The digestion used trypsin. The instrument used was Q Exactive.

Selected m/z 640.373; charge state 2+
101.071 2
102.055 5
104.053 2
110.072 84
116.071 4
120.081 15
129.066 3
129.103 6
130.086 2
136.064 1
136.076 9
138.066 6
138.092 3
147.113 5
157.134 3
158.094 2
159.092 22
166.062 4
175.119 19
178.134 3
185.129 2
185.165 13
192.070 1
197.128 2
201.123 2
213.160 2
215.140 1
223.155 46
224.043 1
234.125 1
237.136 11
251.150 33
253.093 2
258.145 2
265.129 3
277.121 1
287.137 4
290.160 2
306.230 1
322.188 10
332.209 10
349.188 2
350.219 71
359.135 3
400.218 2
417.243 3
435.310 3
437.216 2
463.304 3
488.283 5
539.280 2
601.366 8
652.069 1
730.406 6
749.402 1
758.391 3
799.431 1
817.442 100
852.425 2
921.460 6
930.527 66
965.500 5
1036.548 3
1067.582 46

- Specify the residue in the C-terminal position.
  Residue: arginine (R).

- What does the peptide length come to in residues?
  The peptide is 11 residues long.

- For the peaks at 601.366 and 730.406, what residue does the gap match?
  Observed difference: 129.040. Matching residue: glutamate (E). Residue mass: 129.043.

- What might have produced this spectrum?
  LVHISELALER
How sure: 99%

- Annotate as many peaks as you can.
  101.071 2 none
102.055 5 imm(E)
104.053 2 none
110.072 84 imm(H)
116.071 4 none
120.081 15 none
129.066 3 none
129.103 6 none
130.086 2 none
136.064 1 none
136.076 9 none
138.066 6 none
138.092 3 none
147.113 5 none
157.134 3 LA-CO internal
158.094 2 y1-NH3
159.092 22 none
166.062 4 none
175.119 19 y1
178.134 3 none
185.129 2 LA internal
185.165 13 a2
192.070 1 none
197.128 2 none
201.123 2 IS internal
213.160 2 b2
215.140 1 none
223.155 46 HI-CO internal
224.043 1 none
234.125 1 none
237.136 11 VH internal
251.150 33 HI internal
253.093 2 none
258.145 2 none
265.129 3 none
277.121 1 none
287.137 4 y2-NH3
290.160 2 none
306.230 1 none
322.188 10 none
332.209 10 b3-H2O
349.188 2 none
350.219 71 b3
359.135 3 none
400.218 2 y3-NH3
417.243 3 y3
435.310 3 a4
437.216 2 none
463.304 3 b4
488.283 5 y4
539.280 2 none
601.366 8 y5
652.069 1 none
730.406 6 y6
749.402 1 none
758.391 3 none
799.431 1 y7-H2O
817.442 100 y7
852.425 2 none
921.460 6 none
930.527 66 y8
965.500 5 none
1036.548 3 none
1067.582 46 y9

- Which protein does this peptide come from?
  Polyribonucleotide nucleotidyltransferase (pnp, P50849), residues 649 to 659.

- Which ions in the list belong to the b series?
  b2, b3 and b4.